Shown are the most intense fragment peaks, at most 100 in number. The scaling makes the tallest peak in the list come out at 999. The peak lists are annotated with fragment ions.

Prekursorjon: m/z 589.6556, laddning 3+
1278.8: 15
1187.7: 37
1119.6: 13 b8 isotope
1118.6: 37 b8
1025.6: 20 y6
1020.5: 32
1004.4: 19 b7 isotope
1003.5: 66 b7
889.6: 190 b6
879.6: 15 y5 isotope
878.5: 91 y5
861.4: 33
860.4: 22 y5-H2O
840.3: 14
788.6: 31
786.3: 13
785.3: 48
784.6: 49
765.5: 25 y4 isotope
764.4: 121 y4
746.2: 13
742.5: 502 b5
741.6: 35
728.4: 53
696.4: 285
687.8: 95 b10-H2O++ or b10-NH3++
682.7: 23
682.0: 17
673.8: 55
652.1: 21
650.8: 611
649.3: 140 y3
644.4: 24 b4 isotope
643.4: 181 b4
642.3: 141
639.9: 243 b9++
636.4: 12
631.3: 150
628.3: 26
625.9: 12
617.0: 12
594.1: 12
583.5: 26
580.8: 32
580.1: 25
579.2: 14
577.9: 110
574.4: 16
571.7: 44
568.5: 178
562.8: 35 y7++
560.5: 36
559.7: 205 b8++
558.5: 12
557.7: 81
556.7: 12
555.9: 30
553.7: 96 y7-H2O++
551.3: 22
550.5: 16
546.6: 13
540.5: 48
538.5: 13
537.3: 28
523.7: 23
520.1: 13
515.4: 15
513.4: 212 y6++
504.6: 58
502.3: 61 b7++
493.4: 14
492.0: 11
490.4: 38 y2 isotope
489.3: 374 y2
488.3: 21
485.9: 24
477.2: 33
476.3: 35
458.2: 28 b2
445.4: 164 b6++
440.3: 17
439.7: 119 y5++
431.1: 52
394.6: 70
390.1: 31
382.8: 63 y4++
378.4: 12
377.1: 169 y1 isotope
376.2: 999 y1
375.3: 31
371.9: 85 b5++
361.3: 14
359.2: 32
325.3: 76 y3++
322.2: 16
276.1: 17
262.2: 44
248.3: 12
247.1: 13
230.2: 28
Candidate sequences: {"(tmt)-EVGQVFNDC(cam)IK(tmt)": "99%"}
Chemical formula: C72[13C]8H129N17[15N]2O23S; Explained intensity: 59%; Bond coverage: 8 of 10; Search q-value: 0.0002; From protein: RhoGEF domain (PAPYR_6273, A0ABQ8UHZ3)

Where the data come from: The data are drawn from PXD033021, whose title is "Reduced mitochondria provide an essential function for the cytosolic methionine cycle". This sample is of Paratrimastix pyriformis origin. Experimental condition: material: cells; tmt channels: differential centrifugation subcellular fractions (LOPIT). The proteins had been digested by trypsin. Note that the data were acquired on Orbitrap Fusion with CID fragmentation. Fragment m/z values are accurate only to about 0.5.